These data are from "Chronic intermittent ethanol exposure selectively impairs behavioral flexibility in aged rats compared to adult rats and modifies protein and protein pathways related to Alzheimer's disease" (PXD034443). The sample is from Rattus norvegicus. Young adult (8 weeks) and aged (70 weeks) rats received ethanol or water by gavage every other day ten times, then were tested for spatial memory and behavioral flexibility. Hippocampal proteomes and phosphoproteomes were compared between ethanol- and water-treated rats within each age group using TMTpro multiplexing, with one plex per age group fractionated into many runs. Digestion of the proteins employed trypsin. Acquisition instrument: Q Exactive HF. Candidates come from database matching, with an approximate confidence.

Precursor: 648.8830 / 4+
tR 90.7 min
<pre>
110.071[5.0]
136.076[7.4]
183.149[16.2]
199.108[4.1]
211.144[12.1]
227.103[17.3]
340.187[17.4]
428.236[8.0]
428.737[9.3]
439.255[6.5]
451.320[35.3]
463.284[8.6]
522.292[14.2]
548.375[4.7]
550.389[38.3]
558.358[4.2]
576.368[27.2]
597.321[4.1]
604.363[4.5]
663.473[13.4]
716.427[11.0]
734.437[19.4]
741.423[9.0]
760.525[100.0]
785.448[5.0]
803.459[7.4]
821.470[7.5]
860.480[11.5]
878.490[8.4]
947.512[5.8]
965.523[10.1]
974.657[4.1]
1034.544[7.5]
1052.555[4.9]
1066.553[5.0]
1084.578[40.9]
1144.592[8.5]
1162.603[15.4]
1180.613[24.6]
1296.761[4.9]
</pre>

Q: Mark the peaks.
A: {"451.320": "y1 +K[+304.2071]", "550.389": "y2 +V", "663.473": "y3 +L", "760.525": "y4 +P", "974.657": "y6 +TI", "463.284": "b2 +[+304.2071]-AS", "576.368": "b3 +L", "734.437": "b5 +AS", "821.470": "b6 +S", "878.490": "b7 +G", "965.523": "b8 +S", "1052.555": "b9 +S", "1180.613": "b10 +Q", "558.358": "b3-H2O", "716.427": "b5-H2O", "803.459": "b6-H2O", "860.480": "b7-H2O", "947.512": "b8-H2O", "1034.544": "b9-H2O", "1162.603": "b10-H2O", "548.375": "a3", "1296.761": "precursor 2+", "183.149": "int IP-CO", "199.108": "int PE-CO", "211.144": "int IP", "227.103": "int PE", "340.187": "int PEL", "439.255": "int PELV"}

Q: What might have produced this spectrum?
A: [+304.2071]-ASLASSGSSQPELVTIPLVK[+304.2071]
P(correct): 0.99